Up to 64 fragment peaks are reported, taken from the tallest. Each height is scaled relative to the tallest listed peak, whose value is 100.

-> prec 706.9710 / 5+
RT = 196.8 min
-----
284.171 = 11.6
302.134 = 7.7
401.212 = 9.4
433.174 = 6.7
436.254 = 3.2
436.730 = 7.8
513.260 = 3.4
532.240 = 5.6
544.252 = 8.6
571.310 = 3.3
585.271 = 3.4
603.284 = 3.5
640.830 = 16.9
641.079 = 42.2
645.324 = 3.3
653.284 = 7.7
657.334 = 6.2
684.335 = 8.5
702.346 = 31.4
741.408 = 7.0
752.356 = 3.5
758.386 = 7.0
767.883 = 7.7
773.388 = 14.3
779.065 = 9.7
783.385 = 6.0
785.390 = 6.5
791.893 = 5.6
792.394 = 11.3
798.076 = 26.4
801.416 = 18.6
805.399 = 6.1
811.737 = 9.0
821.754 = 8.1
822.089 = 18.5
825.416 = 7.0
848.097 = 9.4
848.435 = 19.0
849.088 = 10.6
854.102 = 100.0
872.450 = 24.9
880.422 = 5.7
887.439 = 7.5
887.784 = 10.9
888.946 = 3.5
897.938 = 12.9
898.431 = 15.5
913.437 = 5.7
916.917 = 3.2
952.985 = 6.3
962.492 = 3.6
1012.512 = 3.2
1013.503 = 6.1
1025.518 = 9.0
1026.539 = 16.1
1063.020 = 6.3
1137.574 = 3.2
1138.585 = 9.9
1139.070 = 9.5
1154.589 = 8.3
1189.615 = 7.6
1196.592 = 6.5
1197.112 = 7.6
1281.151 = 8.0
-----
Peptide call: MVSDVLGVAVPAGPLTTKPDYAGHQLQQIMEHK
Confidence: 99%
PTMs: none
Formula: C156H252N42O47S2
Error: +3.5 ppm
Matched intensity: 54%
Backbone bonds with an ion: 20 of 32
Taxon: Homo sapiens
Observed mass: 3529.819 Da
Stretches of unproven order: M1-D4, P14-L15, T17-K18, P19-D20, Y21-H24, L26-Q27, M30-E31, H32-K33
Peak identities:
- 284.171: y2
- 544.252: y4
- 657.334: y5
- 785.390: y6
- 1026.539: y8
- 1154.589: y9
- 791.893: y13²⁺
- 897.938: y15²⁺
- 1012.512: y17²⁺
- 1063.020: y18²⁺
- 779.065: y20³⁺
- 1196.592: y21²⁺
- 798.076: y21³⁺
- 821.754: y22³⁺
- 854.102: y23³⁺
- 433.174: b4
- 532.240: b5
- 645.324: b6
- 702.346: b7
- 801.416: b8
- 872.450: b9
- 1137.574: y9-NH3
- 783.385: y13-NH3²⁺
- 952.985: y16-H2O²⁺
- 684.335: b7-H2O
- 302.134: internal-VSD
- 436.254: internal-PAGPL
- 822.089: y22³⁺+i

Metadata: The sample derives from Homo sapiens. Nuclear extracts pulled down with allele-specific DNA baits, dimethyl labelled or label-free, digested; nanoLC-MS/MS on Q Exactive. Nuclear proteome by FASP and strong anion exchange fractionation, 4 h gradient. The sample: strain: LoVo. The peptide ions were fragmented by HCD.